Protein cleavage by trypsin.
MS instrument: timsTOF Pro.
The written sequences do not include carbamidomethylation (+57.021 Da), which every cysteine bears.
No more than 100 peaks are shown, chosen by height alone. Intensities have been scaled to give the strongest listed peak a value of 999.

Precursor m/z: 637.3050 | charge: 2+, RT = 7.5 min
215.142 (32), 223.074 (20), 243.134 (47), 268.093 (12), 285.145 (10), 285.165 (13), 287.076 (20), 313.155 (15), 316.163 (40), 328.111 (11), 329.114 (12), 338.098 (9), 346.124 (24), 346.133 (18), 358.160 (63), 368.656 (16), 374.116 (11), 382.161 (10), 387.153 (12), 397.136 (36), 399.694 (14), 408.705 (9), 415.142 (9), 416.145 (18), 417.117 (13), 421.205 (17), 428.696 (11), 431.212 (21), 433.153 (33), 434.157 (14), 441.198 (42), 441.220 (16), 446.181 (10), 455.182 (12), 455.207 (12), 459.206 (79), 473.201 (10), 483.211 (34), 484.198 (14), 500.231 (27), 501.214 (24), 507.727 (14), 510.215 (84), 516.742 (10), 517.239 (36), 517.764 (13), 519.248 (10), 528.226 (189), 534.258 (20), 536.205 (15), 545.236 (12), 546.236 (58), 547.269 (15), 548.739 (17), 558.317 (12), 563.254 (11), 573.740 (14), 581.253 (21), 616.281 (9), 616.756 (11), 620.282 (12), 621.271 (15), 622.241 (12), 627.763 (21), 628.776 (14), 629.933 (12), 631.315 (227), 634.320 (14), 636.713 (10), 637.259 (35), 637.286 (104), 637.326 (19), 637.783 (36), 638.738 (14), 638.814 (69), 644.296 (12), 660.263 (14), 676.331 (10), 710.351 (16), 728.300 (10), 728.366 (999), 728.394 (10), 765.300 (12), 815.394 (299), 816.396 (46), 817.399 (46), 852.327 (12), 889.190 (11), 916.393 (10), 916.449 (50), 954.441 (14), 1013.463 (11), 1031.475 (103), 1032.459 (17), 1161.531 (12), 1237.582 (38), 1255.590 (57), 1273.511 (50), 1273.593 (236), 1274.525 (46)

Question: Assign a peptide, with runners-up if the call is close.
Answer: IEDTSPPSANSR
Estimated confidence: 0.99

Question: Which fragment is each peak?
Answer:
215.142  a_2
243.134  b_2
316.163  y_6++
328.111  int. EDT-H2O
346.124  int. EDT
358.160  b_3
399.694  y_8-NH3++
431.212  a_4
433.153  int. EDTS
434.157  int. EDTS 13C
441.198  b_4-H2O
459.206  b_4
507.727  y_10-NH3++
517.239  y_5-NH3
528.226  b_5-H2O
534.258  y_5
546.236  b_5
631.315  y_6
710.351  y_7-H2O
728.366  y_7
815.394  y_8
816.396  y_8 13C
817.399  y_8 13C2
916.449  y_9
1013.463  y_10-H2O
1031.475  y_10
1273.593  prec

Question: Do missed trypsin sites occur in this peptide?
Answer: Zero.